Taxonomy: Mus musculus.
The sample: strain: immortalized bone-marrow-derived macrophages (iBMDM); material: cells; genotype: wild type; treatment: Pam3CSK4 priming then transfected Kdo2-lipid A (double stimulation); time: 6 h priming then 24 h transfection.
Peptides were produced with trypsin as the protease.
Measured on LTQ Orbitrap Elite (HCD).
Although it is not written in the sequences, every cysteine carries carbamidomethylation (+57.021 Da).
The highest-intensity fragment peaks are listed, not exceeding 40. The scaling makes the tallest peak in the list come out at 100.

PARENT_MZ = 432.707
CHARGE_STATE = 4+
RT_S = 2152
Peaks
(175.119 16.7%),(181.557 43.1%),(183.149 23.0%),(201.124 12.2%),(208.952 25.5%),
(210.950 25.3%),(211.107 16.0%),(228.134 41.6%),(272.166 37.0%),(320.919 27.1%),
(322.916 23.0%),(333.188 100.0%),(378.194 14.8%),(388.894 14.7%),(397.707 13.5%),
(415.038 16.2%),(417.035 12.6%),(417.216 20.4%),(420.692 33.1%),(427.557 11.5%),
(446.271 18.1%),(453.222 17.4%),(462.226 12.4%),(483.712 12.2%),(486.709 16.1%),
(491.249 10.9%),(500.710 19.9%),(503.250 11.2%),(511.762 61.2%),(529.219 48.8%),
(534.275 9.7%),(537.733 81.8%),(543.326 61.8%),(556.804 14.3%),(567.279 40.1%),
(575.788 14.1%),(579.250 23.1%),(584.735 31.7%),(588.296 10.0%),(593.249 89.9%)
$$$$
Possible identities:
* RGTLCHDCGQPITGR: very high, 99%
Mods: only the fixed ones; Chemical formula: C68H114N26O23S2; Calculated monoisotopic mass: 1726.7992 Da; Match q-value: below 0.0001; Species: Mus musculus; Precursor neutral mass: 1726.799 Da
Ion assignments: {"333.188": "y3", "593.249": "b10²⁺", "543.326": "y5", "529.219": "b9²⁺", "272.166": "y5²⁺", "420.692": "b7²⁺", "584.735": "b10-NH3²⁺", "500.710": "b8²⁺", "446.271": "y4", "175.119": "y1", "588.296": "b5"}